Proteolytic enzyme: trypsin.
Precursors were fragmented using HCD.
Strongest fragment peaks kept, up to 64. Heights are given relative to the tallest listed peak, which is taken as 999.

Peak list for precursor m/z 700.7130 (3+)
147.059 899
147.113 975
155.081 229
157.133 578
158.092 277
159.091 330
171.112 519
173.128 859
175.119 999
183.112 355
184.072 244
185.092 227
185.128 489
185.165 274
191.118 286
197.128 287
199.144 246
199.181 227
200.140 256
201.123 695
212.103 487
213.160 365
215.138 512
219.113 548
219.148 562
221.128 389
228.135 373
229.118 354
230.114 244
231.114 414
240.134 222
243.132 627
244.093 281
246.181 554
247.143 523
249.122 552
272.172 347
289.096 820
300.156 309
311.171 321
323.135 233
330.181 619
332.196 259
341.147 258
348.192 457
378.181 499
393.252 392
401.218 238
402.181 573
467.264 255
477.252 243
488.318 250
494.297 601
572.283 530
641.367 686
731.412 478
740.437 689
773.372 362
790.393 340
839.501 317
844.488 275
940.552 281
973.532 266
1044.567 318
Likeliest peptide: AVC(+71.04)NLFALEGATVVFTFVK, probability 0.70; something else, probability 0.30
What each peak is:
147.113,y1
171.112,b2
197.128,y3++
212.103,int(GAT-H2O)
230.114,int(GAT)
246.181,y2
300.156,int(LEG)
330.181,int(VFT-H2O)
332.196,int(LFA)
348.192,int(VFT)
393.252,y3
402.181,int(C(+71.04)NL)
494.297,y4
572.283,b5
641.367,y5
740.437,y6
773.372,b7-NH3
790.393,b7
839.501,y7
940.552,y8